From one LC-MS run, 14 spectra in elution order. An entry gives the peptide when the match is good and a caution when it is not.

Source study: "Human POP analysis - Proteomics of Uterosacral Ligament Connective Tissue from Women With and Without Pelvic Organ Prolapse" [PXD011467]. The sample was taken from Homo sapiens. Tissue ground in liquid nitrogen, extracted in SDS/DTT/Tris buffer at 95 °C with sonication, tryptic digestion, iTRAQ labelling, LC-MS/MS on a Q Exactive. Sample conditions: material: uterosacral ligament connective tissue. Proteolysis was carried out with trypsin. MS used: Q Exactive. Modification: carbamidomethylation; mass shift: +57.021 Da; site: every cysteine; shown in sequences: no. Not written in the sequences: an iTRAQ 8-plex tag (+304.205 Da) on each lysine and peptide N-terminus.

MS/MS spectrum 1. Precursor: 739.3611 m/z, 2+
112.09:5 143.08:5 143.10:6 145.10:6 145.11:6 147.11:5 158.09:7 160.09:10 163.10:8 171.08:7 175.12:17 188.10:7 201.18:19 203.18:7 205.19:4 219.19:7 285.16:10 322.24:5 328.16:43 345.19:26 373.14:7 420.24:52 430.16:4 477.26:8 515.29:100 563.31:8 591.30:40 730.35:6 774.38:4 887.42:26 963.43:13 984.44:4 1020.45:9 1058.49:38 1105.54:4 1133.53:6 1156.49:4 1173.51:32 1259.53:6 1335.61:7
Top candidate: DGNP(+15.99)GSDGLP(+15.99)GR
Posterior probability: 0.75
Lower-ranked matches: none close
Peak assignments: y1 (175.12); y3 (345.19); y5 (515.29); y8 (774.38); y9 (887.42); y11 (1058.49); b1 (420.24); b2 (477.26); b3 (591.30); b7 (963.43); b8 (1020.45); b9 (1133.53); y1-NH3 (158.09); y3-NH3 (328.16); y10-NH3 (984.44); a3 (563.31); a9 (1105.54); prec-H2O²⁺ (730.35); int. P(+15.99)G-CO (143.08); int. P(+15.99)G (171.08); int. P(+15.99)GSD (373.14); int. P(+15.99)GSDG (430.16); imm R-NH3 (112.09)

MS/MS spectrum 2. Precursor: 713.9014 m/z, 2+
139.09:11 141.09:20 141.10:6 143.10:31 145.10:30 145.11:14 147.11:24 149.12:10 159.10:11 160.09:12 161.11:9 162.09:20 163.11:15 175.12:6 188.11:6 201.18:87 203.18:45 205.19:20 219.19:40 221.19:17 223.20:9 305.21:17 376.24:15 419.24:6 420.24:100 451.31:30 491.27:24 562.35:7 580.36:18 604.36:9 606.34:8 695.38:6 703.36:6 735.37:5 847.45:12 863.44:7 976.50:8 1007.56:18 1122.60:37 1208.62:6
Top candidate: N(+0.98)ALQDEK
Posterior probability: 0.99
Lower-ranked matches: none close
Source protein: Myosin-11 (MYH11, P35749) | Protein's organism: Homo sapiens
Peak assignments: y1 (451.31); y2 (580.36); y3 (695.38); y6 (1007.56); b1 (420.24); b2 (491.27); b3 (604.36); b5 (847.45); b6 (976.50); y2-H2O (562.35)

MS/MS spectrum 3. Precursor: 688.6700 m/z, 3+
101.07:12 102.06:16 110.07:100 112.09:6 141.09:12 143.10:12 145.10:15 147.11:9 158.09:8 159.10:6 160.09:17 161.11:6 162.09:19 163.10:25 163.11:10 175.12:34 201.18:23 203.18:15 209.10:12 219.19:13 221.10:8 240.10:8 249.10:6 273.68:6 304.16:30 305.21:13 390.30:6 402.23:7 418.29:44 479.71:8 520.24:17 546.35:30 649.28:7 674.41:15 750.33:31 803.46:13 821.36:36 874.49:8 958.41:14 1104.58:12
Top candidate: LQQEATEHATESEER via the M+2 peak
Posterior probability: 0.99
Lower-ranked matches: none close
Source protein: EMILIN-1 (EMILIN1, Q9Y6C2) | Protein's organism: Homo sapiens
Peak assignments: y1 (175.12); y2 (304.16); y4 (520.24); y5 (649.28); y6 (750.33); y7 (821.36); y8²⁺ (479.71); b1 (418.29); b2 (546.35); b3 (674.41); b5 (874.49); b7 (1104.58); y1-NH3 (158.09); a1 (390.30); int. HA (209.10); imm Q (101.07); imm E (102.06); imm H (110.07); imm R-NH3 (112.09); whole tag (305.21)

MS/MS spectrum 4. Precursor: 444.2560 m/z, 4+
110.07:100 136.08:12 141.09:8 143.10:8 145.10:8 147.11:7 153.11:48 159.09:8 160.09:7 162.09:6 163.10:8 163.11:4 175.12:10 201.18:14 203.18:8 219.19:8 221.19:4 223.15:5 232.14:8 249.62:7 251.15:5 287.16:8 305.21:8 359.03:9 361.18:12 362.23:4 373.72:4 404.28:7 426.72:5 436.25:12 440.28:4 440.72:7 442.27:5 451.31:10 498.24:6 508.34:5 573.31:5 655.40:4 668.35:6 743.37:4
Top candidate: HWDHLTQVK via the M+2 peak
Posterior probability: 0.25
Lower-ranked matches: none close
Peak assignments: y1 (451.31); b1 (442.27); b3 (743.37); b4²⁺ (440.72); imm H (110.07); imm W (159.09)

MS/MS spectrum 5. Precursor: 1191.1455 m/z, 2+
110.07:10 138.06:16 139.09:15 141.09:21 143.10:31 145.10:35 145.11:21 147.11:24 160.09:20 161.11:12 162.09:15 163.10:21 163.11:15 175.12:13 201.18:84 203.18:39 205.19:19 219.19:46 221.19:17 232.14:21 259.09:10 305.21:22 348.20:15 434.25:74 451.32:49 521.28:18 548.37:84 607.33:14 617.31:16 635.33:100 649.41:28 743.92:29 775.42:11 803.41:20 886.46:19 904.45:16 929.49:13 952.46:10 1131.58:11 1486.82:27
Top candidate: ESNPATINAATELDTPK via the M+1 peak
Posterior probability: 0.99
Lower-ranked matches: none close
Source protein: Tenascin (TNC, P24821) | Protein's organism: Homo sapiens
Peak assignments: y1 (451.32); y2 (548.37); y3 (649.41); b1 (434.25); b2 (521.28); b3 (635.33); b5 (803.41); b6 (904.45); b8 (1131.58); b3-H2O (617.31); b6-H2O (886.46); a3 (607.33); a5 (775.42); whole tag (305.21)

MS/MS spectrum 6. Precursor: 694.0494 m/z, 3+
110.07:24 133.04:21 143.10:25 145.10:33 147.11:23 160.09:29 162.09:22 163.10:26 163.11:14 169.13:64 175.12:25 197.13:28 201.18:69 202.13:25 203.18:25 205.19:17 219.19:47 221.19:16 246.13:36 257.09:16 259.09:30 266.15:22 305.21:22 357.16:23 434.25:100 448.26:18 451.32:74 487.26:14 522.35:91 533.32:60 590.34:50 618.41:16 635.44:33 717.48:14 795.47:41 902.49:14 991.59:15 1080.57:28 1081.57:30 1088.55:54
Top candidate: EVGPTNADPVCLAK via the M+1 peak
Posterior probability: 0.99
Lower-ranked matches: none close
Source protein: Ceruloplasmin (CP, P00450) | Protein's organism: Homo sapiens
Peak assignments: y1 (451.32); y2 (522.35); y3 (635.44); y4 (795.47); y6 (991.59); b1 (434.25); b2 (533.32); b3 (590.34); b6 (902.49); b8 (1088.55); y3-NH3 (618.41); int. PV-CO (169.13); int. PV (197.13); int. PVC (357.16); imm C(cam) (133.04); whole tag (305.21)

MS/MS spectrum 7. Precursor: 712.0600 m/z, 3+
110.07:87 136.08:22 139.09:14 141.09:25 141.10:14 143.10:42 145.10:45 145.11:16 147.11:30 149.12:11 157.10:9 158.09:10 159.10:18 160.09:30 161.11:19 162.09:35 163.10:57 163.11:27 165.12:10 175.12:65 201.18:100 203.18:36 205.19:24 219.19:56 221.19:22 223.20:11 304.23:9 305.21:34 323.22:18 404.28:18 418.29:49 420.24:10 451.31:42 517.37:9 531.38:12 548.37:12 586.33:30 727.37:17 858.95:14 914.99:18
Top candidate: LLIYSNNQRPSGVPDR via the M+1 peak
Posterior probability: 0.65
Lower-ranked matches: none close
Peak assignments: y1 (175.12); y7 (727.37); b1 (418.29); b2 (531.38); y1-NH3 (158.09); imm Y (136.08)

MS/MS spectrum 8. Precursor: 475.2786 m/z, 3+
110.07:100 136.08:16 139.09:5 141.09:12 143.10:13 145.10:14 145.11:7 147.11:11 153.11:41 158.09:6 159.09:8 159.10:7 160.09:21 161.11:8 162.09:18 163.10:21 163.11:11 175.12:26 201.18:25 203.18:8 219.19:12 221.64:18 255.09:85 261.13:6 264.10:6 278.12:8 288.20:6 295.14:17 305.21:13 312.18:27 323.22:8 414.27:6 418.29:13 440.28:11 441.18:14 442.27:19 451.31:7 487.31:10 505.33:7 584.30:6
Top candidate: not identified

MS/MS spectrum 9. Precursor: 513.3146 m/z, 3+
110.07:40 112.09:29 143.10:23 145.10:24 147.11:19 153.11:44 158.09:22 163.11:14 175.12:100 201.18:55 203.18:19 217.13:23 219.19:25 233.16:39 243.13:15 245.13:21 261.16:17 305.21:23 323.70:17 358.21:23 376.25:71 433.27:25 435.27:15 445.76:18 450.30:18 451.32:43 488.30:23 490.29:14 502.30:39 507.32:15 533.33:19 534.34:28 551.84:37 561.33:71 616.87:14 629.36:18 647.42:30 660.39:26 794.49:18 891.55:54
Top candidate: ANRPFLVFIR via the M+1 peak
Posterior probability: 0.99
Lower-ranked matches: none close
Source protein: Antithrombin-III (SERPINC1, P01008) | Protein's organism: Homo sapiens
Peak assignments: y1 (175.12); y3 (435.27); y4 (534.34); y5 (647.42); y6 (794.49); y7 (891.55); b1 (376.25); b2 (490.29); b3²⁺ (323.70); b5²⁺ (445.76); b6²⁺ (502.30); b7²⁺ (551.84); y1-NH3 (158.09); b3-NH3 (629.36); b8-NH3²⁺ (616.87); int. PF-CO (217.13); int. FL-CO (233.16); int. PF (245.13); int. FL (261.16); int. PFL (358.21); imm R-NH3 (112.09); whole tag (305.21)

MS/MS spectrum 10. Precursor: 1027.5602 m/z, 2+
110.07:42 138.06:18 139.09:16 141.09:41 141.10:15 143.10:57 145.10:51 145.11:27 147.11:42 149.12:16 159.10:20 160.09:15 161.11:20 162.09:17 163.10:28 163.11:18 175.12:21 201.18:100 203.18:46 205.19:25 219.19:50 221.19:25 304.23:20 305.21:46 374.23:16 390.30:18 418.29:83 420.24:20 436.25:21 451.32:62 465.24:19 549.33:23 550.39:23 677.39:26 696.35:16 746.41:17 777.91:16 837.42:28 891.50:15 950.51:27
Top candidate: LMQCLPNPEDVK via the M+2 peak
Posterior probability: 0.99
Lower-ranked matches: none close
Source protein: C4b-binding protein alpha chain (C4BPA, P04003) | Protein's organism: Homo sapiens
Peak assignments: y1 (451.32); y5 (891.50); b1 (418.29); b2 (549.33); b3 (677.39); b4 (837.42); b5 (950.51); a1 (390.30)

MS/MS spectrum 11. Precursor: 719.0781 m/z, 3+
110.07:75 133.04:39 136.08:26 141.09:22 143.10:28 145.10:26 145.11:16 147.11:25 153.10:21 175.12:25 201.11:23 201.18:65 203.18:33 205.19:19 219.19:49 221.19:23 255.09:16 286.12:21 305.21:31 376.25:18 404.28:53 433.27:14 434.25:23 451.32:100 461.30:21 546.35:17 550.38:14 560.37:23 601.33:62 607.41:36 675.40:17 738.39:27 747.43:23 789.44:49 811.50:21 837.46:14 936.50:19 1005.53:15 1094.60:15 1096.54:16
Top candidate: AGLGSGLSLSGLVHPELSR via the M+1 peak
Posterior probability: 0.99
Lower-ranked matches: none close
Source protein: Very long-chain specific acyl-CoA dehydrogenase, mitochondrial (ACADVL, P49748) | Protein's organism: Homo sapiens
Peak assignments: y1 (175.12); y5 (601.33); y6 (738.39); y7 (837.46); y10 (1094.60); b1 (376.25); b2 (433.27); b3 (546.35); b6 (747.43); imm H (110.07)

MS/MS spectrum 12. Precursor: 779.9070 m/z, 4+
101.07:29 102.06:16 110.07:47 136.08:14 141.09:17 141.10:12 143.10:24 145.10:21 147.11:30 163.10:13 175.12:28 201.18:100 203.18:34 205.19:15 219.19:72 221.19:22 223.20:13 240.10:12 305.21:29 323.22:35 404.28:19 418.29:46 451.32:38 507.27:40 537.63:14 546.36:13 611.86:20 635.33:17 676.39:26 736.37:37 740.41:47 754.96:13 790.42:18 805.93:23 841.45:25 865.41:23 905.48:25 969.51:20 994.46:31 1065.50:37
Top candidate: LQEDKEQMAQQLAEETQGFQR via the M+1 peak
Posterior probability: 0.99
Lower-ranked matches: none close
Source protein: Plectin (PLEC, Q15149) | Protein's organism: Homo sapiens
Peak assignments: y1 (175.12); y4 (507.27); y5 (635.33); y6 (736.37); y7 (865.41); y8 (994.46); y9 (1065.50); b1 (418.29); b2 (546.36); b4 (790.42); b5²⁺ (611.86); b6²⁺ (676.39); b7²⁺ (740.41); b8²⁺ (805.93); b9²⁺ (841.45); b10²⁺ (905.48); b11²⁺ (969.51); imm Q (101.07); imm E (102.06); whole tag (305.21)

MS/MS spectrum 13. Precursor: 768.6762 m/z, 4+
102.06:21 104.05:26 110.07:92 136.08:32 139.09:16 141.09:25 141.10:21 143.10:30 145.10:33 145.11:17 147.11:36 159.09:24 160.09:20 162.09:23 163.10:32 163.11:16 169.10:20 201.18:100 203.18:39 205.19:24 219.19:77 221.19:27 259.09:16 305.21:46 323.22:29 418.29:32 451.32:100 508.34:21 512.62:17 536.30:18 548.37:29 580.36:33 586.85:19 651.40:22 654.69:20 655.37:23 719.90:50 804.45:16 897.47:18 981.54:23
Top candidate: RLEGELVAHEPAIQNVLDMAEK via the M+1 peak
Posterior probability: 0.90
Lower-ranked matches: none close
Source protein: Spectrin alpha chain, erythrocytic 1 (SPTA1, P02549) | Protein's organism: Homo sapiens
Peak assignments: y1 (451.32); y2 (580.36); y3 (651.40); y5 (897.47); b8²⁺ (586.85); b9²⁺ (655.37); b10²⁺ (719.90); b11³⁺ (512.62); b12³⁺ (536.30); b15²⁺ (981.54); b15³⁺ (654.69); imm E (102.06); imm M (104.05); imm H (110.07)

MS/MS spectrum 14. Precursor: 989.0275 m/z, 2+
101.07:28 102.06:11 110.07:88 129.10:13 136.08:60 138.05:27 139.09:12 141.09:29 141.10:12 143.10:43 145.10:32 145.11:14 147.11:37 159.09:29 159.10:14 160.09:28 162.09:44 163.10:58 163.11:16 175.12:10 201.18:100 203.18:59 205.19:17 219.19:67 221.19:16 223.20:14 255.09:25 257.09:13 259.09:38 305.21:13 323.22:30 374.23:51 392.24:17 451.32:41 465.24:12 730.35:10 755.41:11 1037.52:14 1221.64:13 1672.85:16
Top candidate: SYTVAIAGYALAQMGR via the M+1 peak
Posterior probability: 0.55
Lower-ranked matches: none close
Peak assignments: y1 (175.12); y10 (1037.52); y12 (1221.64); b1 (392.24); b4 (755.41); imm Q (101.07); imm Y (136.08)